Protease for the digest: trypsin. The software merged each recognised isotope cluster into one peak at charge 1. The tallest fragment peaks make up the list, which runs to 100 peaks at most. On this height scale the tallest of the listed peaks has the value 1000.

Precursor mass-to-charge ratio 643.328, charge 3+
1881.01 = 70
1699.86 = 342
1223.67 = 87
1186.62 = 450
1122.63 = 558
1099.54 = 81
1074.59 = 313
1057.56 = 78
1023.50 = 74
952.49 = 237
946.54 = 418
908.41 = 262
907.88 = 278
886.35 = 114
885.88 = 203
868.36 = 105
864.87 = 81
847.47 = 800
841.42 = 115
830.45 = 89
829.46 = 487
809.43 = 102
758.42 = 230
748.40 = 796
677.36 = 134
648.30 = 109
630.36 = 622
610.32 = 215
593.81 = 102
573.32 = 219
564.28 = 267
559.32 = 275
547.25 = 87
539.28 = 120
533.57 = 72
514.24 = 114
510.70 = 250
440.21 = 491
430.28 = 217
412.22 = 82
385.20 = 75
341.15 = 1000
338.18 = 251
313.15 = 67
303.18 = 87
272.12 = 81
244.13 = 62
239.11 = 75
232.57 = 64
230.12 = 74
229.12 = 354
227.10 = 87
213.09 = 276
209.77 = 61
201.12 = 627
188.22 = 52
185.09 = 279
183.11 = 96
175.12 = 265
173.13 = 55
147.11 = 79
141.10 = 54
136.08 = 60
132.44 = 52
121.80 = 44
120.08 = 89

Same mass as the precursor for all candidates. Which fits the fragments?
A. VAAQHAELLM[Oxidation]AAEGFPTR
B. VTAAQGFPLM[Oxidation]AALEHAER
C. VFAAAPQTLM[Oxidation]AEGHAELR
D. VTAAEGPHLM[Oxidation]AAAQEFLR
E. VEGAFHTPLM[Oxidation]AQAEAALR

Best fit: E

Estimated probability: 99%
What each peak is: 120.08 is Imm-F, 175.12 is y1, 201.12 is a2, 229.12 is b2, 272.12 is int AEA, 430.28 is y4, 559.32 is y5, 593.81 is y11++, 630.36 is y6, 758.42 is y7, 829.46 is y8, 841.42 is y16-H2O++, 952.49 is b9, 1099.54 is b10, 1122.63 is y11-CH4SO, 1186.62 is y11, 1223.67 is y12-CH4SO, 1699.86 is y16